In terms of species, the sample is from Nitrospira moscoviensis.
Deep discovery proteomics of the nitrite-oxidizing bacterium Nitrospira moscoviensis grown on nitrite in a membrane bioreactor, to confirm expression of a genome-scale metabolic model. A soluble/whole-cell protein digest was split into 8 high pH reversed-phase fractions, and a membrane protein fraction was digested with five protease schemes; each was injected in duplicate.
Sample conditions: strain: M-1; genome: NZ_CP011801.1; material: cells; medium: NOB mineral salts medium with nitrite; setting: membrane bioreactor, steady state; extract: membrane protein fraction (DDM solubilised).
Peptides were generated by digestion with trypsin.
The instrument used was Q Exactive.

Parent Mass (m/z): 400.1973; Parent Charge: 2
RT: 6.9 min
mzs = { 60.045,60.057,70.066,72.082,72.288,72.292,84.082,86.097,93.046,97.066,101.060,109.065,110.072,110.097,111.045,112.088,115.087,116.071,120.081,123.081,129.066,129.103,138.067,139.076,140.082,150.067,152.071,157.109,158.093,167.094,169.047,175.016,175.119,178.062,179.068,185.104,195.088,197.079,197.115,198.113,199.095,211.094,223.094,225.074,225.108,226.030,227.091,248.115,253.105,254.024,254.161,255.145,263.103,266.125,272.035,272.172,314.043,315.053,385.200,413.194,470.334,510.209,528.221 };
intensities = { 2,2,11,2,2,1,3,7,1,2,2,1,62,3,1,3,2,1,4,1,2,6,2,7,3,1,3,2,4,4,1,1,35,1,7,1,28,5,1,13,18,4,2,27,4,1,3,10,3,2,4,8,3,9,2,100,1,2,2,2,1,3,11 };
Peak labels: 272.172: y2, 110.072: imm. H, 175.119: y1, 195.088: b2, 528.221: b5, 70.066: imm. P, 248.115: b3-H2O, 266.125: b3, 255.145: y2-NH3, 158.093: y1-NH3, 254.161: y2-H2O, 120.081: imm. F, 167.094: a2, 263.103: internal FD, 112.088: imm. R-NH3, 510.209: b5-H2O, 385.200: a4, 413.194: b4, 129.066: internal GA, 157.109: y1-H2O
Match: HGAFDPR
Conf.: confident
PTMs: none
Theoretical neutral mass: 798.3773 Da
Intensity explained: 66%
Bond coverage: 5 of 6
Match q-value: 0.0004
Species: Nitrospira moscoviensis
Measured neutral mass: 798.380 Da
Order taken from the database: H1-G2